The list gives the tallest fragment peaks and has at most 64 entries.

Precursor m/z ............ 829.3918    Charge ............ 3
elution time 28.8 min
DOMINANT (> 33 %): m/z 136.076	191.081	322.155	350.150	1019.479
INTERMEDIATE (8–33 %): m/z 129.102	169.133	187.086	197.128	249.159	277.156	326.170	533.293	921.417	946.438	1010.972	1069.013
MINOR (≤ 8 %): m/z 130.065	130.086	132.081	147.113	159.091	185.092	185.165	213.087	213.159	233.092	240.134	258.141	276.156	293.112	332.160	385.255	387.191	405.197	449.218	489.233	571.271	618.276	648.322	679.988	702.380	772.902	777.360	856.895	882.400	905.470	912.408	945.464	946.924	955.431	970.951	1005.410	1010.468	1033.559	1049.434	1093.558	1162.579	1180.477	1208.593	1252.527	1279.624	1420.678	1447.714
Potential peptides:
- YWVPVEYEEEEKKEDKEEK - 0.99
Calculated monoisotopic mass: 2485.1537 Da
Source protein: Protein flightless-1 homolog (FLII, Q13045)
Residues: 940-958
Taxon: Homo sapiens
Matched peaks: y1-H2O+ at 129.102; y1-NH3+ at 130.086; Y immonium at 136.076; y1+ at 147.113; W immonium at 159.091; internal-VP-CO at 169.133; internal-VP at 197.128; y2+ at 276.156; internal-EY at 293.112; a2+ at 322.155; internal-PVE at 326.170; b2+ at 350.150; y3-H2O+ at 387.191; y3+ at 405.197; b3+ at 449.218; internal-PVEY at 489.233; y4+ at 533.293; internal-PVEYE at 618.276; y5+ at 648.322; y16+++ at 679.988; y6+ at 777.360; y13++ at 856.895; y14-H2O++ at 912.408; y14++ at 921.417; y15++ at 970.951; y16-H2O++ at 1010.468; y16-NH3++ at 1010.972; y16++ at 1019.479; y8+ at 1033.559; y17++ at 1069.013; y11+ at 1420.678

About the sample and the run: The sample material stems from Homo sapiens. Sample conditions: run type: fraction series; strain: HCCLM3; material: cells; health: hepatocellular carcinoma; method: Q Exactive, data-dependent LC-MS/MS. Fragmentation used: HCD.